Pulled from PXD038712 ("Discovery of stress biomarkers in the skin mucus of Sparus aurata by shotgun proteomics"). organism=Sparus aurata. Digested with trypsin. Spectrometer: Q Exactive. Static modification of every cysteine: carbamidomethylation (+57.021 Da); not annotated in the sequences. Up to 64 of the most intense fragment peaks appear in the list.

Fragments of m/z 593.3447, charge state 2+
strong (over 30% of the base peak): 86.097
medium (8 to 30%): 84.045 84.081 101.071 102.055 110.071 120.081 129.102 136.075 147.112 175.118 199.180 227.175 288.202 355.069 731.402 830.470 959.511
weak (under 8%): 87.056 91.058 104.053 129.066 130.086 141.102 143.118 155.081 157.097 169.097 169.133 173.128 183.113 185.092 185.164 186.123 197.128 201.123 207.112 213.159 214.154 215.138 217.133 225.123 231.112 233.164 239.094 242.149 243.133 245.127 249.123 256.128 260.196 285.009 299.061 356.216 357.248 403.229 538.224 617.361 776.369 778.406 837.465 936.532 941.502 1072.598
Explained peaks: 86.10 [immonium L/I], 199.18 [a2], 288.20 [y2], 959.51 [y8], 227.18 [b2], 84.05 [immonium E-H2O], 175.12 [y1], 731.40 [y6], 102.06 [immonium E], 830.47 [y7], 197.13 [int(TI-H2O)], 215.14 [int(TI)], 243.13 [int(LE)], 356.22 [b3], 87.06 [immonium N], 617.36 [y5], 1072.60 [y9], 225.12 [int(LE-H2O)], 941.50 [y8-H2O], 403.23 [y3]
Potential peptides:
#1 ILEVNTIDLR: 99%
PTMs: none | Chemical formula: C52H92N14O17 | Error: -1.4 ppm | Bonds covered: 8 of 9 | Observed mass: 1184.675 Da | Residues whose order the peaks leave open: T6-I7